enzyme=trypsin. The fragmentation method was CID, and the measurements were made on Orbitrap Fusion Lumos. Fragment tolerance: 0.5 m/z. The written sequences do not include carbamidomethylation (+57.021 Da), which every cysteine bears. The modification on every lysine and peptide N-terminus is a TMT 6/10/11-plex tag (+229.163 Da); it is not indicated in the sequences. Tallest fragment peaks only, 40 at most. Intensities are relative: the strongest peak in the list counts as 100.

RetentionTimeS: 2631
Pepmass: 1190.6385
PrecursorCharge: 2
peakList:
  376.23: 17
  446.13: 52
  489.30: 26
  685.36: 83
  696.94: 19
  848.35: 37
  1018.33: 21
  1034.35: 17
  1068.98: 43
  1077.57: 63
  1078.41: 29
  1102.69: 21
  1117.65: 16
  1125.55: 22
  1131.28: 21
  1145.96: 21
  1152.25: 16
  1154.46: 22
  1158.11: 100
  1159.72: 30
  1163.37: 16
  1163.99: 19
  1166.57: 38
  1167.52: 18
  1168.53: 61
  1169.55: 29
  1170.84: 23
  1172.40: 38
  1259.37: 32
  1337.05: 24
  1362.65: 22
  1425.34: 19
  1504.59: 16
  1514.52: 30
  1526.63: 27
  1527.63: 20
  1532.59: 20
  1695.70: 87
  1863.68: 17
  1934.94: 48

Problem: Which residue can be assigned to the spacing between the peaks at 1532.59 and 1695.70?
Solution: Observed difference: 163.11. Matching residue: tyrosine (Y). Residue mass: 163.06.

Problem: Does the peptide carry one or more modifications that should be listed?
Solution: The answer is no.

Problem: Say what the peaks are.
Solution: 376.23 [y1] | 446.13 [b2] | 489.30 [y2] | 685.36 [y4] | 848.35 [y5] | 1018.33 [b8] | 1034.35 [y6] | 1259.37 [b10] | 1362.65 [y9] | 1504.59 [a12] | 1514.52 [b12-H2O] | 1532.59 [b12] | 1695.70 [b13] | 1934.94 [y15]

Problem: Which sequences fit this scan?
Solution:
1) TDAPSGMELQSWYPVIK | very high